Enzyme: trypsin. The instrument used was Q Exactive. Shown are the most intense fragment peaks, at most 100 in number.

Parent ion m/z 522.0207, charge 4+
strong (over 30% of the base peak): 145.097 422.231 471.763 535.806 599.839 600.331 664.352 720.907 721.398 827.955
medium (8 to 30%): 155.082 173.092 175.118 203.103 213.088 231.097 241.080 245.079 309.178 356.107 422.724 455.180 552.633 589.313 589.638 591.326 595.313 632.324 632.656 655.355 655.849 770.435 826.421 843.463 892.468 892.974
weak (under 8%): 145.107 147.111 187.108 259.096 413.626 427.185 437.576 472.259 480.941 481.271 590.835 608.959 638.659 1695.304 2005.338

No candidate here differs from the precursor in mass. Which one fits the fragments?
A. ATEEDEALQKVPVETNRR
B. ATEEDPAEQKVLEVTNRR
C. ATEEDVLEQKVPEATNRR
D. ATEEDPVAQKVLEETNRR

Best fit: C

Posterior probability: 99%
Annotation: {"a2": 145.097, "b2-H2O": 155.082, "b2": 173.092, "y1": 175.118, "TE-CO internal": 203.103, "TE-H2O internal": 213.088, "TE internal": 231.097, "ED internal": 245.079, "y5++": 309.178, "y7++": 422.231, "y8++": 471.763, "y12+++": 480.941, "y12+++ M+1": 481.271, "y9++": 535.806, "y10-H2O++": 590.835, "y10-NH3++": 591.326, "y15+++": 595.313, "y10++": 599.839, "y5-NH3": 600.331, "y11-H2O++": 655.355, "y11-NH3++": 655.849, "y11++": 664.352, "y12++": 720.907, "y13++": 770.435, "y7-NH3": 826.421, "y14++": 827.955, "y15++": 892.468, "y15++ M+1": 892.974}